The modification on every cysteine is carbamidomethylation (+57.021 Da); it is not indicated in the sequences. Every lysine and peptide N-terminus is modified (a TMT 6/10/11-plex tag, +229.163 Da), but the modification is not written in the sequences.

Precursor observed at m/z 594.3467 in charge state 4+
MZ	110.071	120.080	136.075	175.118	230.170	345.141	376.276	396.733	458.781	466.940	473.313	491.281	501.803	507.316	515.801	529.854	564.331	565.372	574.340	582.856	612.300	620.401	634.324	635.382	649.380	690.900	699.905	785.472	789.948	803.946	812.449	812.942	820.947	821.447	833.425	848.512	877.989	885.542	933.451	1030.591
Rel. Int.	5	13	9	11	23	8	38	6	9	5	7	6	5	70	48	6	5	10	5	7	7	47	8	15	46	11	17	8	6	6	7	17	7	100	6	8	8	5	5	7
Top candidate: AEKENPGLTQDIIMK 99%
PTMs: only the fixed ones
Chemical formula: C96[13C]12H183N22[15N]3O31S
Monoisotopic mass: 2373.3546 Da
Share of listed intensity explained: 72%
Cleavages seen: 10 of 14
Source protein: Programmed cell death protein 10 (PDCD10, Q9BUL8)
Protein's organism: Homo sapiens
Measured neutral mass: 2373.358 Da
Fragment annotation: cleaved tag (230.170), int TQD (345.141), y1 (376.276), b4++ (458.781), y2 (507.316), b5++ (515.801), b6++ (564.331), int PGLTQD (612.300), y3 (620.401), b8++ (649.380), b9-H2O++ (690.900), b9++ (699.905), b11-H2O++ (812.449), b11++ (821.447), y5 (848.512), b12++ (877.989), b5 (1030.591)

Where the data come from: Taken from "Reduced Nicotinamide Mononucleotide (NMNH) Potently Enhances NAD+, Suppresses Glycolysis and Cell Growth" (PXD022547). Organism of origin: Homo sapiens. The sample: material: cultured cells. The digesting enzyme was trypsin. Measured on Orbitrap Fusion Lumos (HCD).